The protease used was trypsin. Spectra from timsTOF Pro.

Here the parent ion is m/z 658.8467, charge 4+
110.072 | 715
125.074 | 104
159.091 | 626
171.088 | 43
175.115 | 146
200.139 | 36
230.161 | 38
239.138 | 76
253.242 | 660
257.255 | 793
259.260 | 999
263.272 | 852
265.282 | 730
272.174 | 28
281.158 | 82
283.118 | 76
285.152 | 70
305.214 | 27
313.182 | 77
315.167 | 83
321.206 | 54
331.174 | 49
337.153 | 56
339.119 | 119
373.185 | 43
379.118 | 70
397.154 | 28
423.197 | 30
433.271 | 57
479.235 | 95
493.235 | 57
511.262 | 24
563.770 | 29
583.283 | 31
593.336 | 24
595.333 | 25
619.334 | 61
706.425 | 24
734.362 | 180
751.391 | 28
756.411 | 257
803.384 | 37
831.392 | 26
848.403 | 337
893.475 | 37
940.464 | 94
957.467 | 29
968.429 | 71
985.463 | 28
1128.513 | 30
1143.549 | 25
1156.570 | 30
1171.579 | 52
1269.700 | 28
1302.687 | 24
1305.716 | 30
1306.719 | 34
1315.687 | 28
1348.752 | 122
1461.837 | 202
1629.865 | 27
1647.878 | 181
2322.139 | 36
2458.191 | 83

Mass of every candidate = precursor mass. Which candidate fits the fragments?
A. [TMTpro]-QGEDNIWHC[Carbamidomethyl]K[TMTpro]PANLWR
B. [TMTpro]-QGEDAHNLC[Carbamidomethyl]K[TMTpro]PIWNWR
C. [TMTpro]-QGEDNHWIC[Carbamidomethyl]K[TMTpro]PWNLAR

The peptide is [TMTpro]-QGEDNHWIC[Carbamidomethyl]K[TMTpro]PWNLAR (C).

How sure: very strong, 99%
Peaks accounted for:
imm. H 110.072
imm. W 159.091
b(5) 848.403
y(6) 756.411
y(9) 1461.837
b(4) 734.362
y(8) 1348.752
b(6)-NH3 968.429
b(3) 619.334
b(1) 433.271
b(6)++ 493.235
a(6) 957.467
b(6) 985.463
whole tag 305.214
internal IC[Carbamidomethyl]K[TMTpro] 706.425
internal PWNL 511.262